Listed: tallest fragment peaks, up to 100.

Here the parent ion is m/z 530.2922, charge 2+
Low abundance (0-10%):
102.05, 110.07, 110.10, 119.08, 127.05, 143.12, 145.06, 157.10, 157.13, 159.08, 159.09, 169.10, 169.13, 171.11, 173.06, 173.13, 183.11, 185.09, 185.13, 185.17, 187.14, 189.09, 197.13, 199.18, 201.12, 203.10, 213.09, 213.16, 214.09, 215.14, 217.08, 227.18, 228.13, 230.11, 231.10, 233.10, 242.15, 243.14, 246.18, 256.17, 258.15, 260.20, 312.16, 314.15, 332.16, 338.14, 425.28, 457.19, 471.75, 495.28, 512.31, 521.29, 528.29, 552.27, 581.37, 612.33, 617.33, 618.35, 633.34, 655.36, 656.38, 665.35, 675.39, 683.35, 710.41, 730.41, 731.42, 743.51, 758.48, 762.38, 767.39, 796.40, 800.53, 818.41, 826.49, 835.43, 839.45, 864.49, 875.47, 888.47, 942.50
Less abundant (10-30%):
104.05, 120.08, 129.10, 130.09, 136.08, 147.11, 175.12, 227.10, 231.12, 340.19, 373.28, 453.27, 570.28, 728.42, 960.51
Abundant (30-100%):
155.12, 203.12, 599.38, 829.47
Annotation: y1 +K = 147.11 | y2 +L = 260.20 | y3 +L = 373.28 | y5 +PE = 599.38 | y6 +E = 728.42 | y7 +T = 829.47 | y8 +M = 960.51 | b2 +VM = 231.12 | b3 +T = 332.16 | y1-H2O = 129.10 | y1-NH3 = 130.09 | y5-H2O = 581.37 | y6-H2O = 710.41 | y8-H2O = 942.50 | y8-H2O++ = 471.75 | b3-H2O = 314.15 | a2 = 203.12 | p-H2O++ = 521.29 | internal-LL-CO = 199.18 | internal-TE-CO = 203.10 | internal-TE-H2O = 213.09 | internal-EL-CO = 215.14 | internal-EP = 227.10 | internal-LL = 227.18 | internal-TE = 231.10 | internal-MT = 233.10 | internal-EL = 243.14 | internal-PEL = 340.19 | internal-PELL = 453.27 | internal-TEPE = 457.19 | immonium E = 102.05 | immonium M = 104.05
Possible sequences:
- VMTEPELLK | 0.99
Modified residues: none; Molecular formula: C47H82N10O15S; Mass error: +1.6 ppm; Bonds covered: 7 of 8; Order taken from the database: P5-E6

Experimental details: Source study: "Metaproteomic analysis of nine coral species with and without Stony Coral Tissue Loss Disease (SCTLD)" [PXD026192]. Conditions of this sample: organism: Meandrina meandrites; material: coral nubbin (tissue with skeleton). The protease here was trypsin. The mass spectrometer was Orbitrap Fusion Lumos.